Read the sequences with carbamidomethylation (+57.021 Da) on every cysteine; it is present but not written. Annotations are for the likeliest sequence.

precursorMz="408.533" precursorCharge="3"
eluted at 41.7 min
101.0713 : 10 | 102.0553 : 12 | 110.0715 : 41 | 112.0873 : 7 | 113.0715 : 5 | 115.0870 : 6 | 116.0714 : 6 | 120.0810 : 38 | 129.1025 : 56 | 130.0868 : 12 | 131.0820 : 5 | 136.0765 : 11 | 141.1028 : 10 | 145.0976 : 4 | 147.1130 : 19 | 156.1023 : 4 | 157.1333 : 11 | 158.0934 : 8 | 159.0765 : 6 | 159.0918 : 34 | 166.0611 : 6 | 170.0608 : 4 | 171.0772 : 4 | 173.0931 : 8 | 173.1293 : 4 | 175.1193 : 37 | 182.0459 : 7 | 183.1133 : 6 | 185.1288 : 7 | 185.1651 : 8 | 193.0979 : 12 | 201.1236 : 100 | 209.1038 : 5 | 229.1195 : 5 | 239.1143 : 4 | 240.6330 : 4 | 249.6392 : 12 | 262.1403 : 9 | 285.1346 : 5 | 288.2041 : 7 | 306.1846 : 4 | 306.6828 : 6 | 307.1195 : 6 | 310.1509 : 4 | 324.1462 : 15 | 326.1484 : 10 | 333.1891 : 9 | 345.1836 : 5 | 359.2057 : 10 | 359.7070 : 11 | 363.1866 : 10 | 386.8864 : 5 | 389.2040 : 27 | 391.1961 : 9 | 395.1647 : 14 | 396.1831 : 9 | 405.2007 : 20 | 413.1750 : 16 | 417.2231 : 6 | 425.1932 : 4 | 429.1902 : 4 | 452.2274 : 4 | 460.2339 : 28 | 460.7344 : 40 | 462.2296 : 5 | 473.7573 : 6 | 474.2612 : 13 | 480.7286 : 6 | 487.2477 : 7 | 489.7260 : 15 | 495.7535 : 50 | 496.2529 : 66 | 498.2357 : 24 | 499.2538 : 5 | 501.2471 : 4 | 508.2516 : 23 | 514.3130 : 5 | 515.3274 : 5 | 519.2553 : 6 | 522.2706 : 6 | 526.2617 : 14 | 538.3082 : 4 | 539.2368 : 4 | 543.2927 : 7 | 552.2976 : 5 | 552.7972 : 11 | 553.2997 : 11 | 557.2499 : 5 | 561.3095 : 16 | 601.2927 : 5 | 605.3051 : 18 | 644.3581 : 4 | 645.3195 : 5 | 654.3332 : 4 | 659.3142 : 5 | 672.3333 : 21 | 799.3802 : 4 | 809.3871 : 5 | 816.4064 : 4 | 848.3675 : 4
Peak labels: [(110.0715, "imm. H"), (129.1025, "y(1)-H2O"), (130.0868, "y(1)-NH3"), (147.1130, "y(1)"), (159.0918, "imm. W"), (173.0931, "y(3)-H2O^2"), (201.1236, "a(2)"), (229.1195, "b(2)"), (262.1403, "y(2)"), (310.1509, "int. HAT"), (345.1836, "y(3)-H2O"), (363.1866, "y(3)"), (405.2007, "y(7)^2"), (489.7260, "y(8)-NH3^2"), (498.2357, "y(8)^2"), (539.2368, "b(9)^2"), (601.2927, "y(5)"), (654.3332, "y(6)-H2O"), (672.3333, "y(6)"), (809.3871, "y(7)")]
Ranked matches: {"DIWHATHTDK": "99%"}
Mods: none
Theoretical neutral mass: 1222.5731 Da
Bonds covered: 7 of 9
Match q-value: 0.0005
Further peaks fit a co-eluting peptide: STHSLIASDRVEGTR (4+), giving y(1) 175.1193, b(3) 326.1484, y(3) 333.1891, b(4) 413.1750, y(4) 462.2296, b(5) 526.2617

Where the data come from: Digestion protease: trypsin. Instrument: Orbitrap Exploris 480; fragmentation: HCD.